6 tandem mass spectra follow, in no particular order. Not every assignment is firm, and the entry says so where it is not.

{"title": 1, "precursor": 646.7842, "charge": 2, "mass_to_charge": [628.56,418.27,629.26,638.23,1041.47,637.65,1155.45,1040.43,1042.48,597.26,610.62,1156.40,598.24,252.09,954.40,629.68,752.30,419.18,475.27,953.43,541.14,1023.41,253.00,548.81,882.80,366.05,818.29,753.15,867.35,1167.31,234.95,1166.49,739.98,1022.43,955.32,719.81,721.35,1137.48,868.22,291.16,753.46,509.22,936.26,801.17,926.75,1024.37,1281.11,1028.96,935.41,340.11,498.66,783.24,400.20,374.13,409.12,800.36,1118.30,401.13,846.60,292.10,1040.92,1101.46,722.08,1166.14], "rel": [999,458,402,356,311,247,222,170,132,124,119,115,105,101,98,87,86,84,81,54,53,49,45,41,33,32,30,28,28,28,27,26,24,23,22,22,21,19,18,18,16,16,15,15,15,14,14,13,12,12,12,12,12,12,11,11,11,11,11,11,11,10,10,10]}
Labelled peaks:
m/z 374.13: y_3 +QAR
m/z 475.27: y_4 +T
m/z 638.23: y_5 +Y
m/z 752.30: y_6 +N
m/z 953.43: y_8 +SN
m/z 1040.43: y_9 +S
m/z 1155.45: y_10 +N(deam)
m/z 253.00: b_2 +HN(deam)
m/z 541.14: b_5 +SSN
m/z 818.29: b_7 +NY
m/z 1022.43: y_9-18
m/z 1023.41: y_9-17
m/z 234.95: b_2-18
m/z 637.65: prec-18^2
m/z 753.15: y_6 isotope
m/z 1024.37: y_9-17 isotope
m/z 1156.40: y_10 isotope
Likeliest peptide: HN(deam)SSNNYTQAR - 0.70; or HNSSN(deam)NYTQAR - 0.15
Localization is not certain.

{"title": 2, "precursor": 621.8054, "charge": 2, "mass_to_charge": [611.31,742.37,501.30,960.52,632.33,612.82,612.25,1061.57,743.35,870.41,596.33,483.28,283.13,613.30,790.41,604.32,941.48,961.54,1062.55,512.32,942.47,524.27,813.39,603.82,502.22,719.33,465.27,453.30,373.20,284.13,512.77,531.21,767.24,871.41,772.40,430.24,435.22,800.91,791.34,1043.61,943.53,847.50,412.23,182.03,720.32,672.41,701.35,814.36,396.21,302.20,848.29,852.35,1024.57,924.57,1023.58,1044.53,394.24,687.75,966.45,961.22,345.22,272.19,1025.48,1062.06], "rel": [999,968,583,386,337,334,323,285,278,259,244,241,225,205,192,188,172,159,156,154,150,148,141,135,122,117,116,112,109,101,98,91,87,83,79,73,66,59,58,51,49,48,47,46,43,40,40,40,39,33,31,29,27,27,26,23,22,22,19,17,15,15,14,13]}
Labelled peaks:
m/z 182.03: y_1 +Y
m/z 283.13: y_2 +T
m/z 396.21: y_3 +L
m/z 453.30: y_4 +G
m/z 524.27: y_5 +A
m/z 611.31: y_6 +S
m/z 742.37: y_7 +M
m/z 813.39: y_8 +A
m/z 870.41: y_9 +G
m/z 941.48: y_10 +A
m/z 302.20: b_3 +STL
m/z 373.20: b_4 +A
m/z 430.24: b_5 +G
m/z 501.30: b_6 +A
m/z 632.33: b_7 +M
m/z 719.33: b_8 +S
m/z 790.41: b_9 +A
m/z 847.50: b_10 +G
m/z 960.52: b_11 +L
m/z 1061.57: b_12 +T
m/z 435.22: y_4-18
m/z 852.35: y_9-18
m/z 412.23: b_5-18
m/z 483.28: b_6-18
m/z 701.35: b_8-18
m/z 772.40: b_9-18
m/z 1043.61: b_12-18
m/z 345.22: a_4
m/z 604.32: a_7
m/z 612.82: prec-18^2
m/z 502.22: b_6 isotope
m/z 612.25: y_6 isotope
m/z 720.32: b_8 isotope
m/z 743.35: y_7 isotope
m/z 791.34: b_9 isotope
m/z 814.36: y_8 isotope
m/z 871.41: y_9 isotope
Likeliest peptide: STLAGAMSAGLTY - 0.99

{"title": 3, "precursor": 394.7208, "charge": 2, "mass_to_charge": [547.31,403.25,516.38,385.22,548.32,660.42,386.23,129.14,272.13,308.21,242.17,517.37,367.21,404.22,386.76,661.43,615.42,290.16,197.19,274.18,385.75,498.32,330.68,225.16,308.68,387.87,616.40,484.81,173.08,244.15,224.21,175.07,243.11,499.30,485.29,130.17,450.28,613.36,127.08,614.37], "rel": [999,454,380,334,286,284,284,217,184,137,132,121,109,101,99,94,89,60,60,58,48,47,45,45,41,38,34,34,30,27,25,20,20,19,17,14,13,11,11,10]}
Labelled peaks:
m/z 175.07: y_1 +R
m/z 290.16: y_2 +D
m/z 403.25: y_3 +I
m/z 516.38: y_4 +I
m/z 615.42: y_5 +V
m/z 308.21: y_5^2
m/z 173.08: b_2 +GD
m/z 272.13: b_3 +V
m/z 613.36: b_6 +IID
m/z 367.21: b_4-18
m/z 244.15: a_3
m/z 404.22: y_3 isotope
m/z 517.37: y_4 isotope
m/z 616.40: y_5 isotope
Likeliest peptide: GDVIIDR with an M+1 precursor - 0.99

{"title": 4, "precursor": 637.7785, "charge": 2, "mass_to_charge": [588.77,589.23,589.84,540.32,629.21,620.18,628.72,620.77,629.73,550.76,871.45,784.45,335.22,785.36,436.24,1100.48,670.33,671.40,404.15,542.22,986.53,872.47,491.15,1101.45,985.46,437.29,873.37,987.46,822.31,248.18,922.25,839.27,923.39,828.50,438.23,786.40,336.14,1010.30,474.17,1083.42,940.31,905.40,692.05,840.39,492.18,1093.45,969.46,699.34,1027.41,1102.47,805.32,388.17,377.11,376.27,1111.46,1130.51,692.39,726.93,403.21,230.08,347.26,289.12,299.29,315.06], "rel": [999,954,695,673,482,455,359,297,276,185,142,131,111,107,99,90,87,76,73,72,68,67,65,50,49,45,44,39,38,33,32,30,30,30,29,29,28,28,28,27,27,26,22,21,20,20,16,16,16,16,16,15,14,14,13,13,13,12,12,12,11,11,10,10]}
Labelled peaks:
m/z 248.18: y_2 +TK
m/z 335.22: y_3 +S
m/z 436.24: y_4 +T
m/z 670.33: y_6 +SF
m/z 784.45: y_7 +N
m/z 871.45: y_8 +S
m/z 986.53: y_9 +N(deam)
m/z 1100.48: y_10 +N
m/z 550.76: y_10^2
m/z 289.12: b_3 +SSN
m/z 404.15: b_4 +N(deam)
m/z 491.15: b_5 +S
m/z 839.27: b_8 +NSF
m/z 940.31: b_9 +T
m/z 1027.41: b_10 +S
m/z 1083.42: y_10-17
m/z 474.17: b_5-17
m/z 822.31: b_8-17
m/z 1010.30: b_10-17
m/z 629.21: prec-18^2
m/z 492.18: b_5 isotope
m/z 840.39: b_8 isotope
m/z 872.47: y_8 isotope
m/z 987.46: y_9 isotope
m/z 1101.45: y_10 isotope
Likeliest peptide: SSNN(deam)SNSFTSTK - 0.80; or SSN(deam)NSNSFTSTK - 0.15
Localization is not certain.

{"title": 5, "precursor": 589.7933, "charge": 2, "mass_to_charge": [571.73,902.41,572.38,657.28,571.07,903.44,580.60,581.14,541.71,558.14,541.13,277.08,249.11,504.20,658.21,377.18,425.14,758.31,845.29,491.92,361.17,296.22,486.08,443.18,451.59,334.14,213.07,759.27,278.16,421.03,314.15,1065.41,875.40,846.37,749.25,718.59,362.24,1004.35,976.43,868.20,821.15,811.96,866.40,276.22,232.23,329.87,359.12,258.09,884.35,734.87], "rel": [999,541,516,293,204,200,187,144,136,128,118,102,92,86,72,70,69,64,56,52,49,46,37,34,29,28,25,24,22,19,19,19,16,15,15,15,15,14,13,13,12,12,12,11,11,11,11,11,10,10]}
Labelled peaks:
m/z 657.28: y_5
m/z 758.31: y_6 +T
m/z 845.29: y_7 +S
m/z 902.41: y_8 +G
m/z 451.59: y_8^2
m/z 277.08: b_2 +IY
m/z 334.14: b_3 +G
m/z 875.40: b_8
m/z 504.20: b_5-18
m/z 249.11: a_2
m/z 580.60: prec-18^2
m/z 658.21: y_5 isotope
m/z 759.27: y_6 isotope
m/z 846.37: y_7 isotope
m/z 903.44: y_8 isotope
Likeliest peptide: IYGSTPQQER - 0.99

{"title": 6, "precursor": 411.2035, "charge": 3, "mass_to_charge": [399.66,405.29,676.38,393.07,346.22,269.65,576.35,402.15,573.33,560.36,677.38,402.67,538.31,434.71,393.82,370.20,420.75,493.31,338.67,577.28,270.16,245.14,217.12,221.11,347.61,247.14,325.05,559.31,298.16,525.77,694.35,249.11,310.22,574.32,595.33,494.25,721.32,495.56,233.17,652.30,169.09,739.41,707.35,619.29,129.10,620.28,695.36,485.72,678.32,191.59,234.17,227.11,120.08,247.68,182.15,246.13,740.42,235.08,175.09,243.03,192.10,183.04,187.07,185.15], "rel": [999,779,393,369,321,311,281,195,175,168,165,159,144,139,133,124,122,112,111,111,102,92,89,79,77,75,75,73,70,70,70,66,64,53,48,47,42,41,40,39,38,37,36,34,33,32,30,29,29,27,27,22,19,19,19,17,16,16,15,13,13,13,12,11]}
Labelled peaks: nothing assigned
Likeliest peptide: unknown

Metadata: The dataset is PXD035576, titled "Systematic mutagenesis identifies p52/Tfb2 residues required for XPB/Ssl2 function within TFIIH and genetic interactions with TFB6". Origin (species): Saccharomyces cerevisiae. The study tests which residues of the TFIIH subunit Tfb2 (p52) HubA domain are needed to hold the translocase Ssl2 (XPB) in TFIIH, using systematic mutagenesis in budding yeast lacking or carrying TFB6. Peptides were generated by digestion with trypsin. Instrument used: Orbitrap Eclipse. Expect fragment mass errors of up to 0.5 m/z.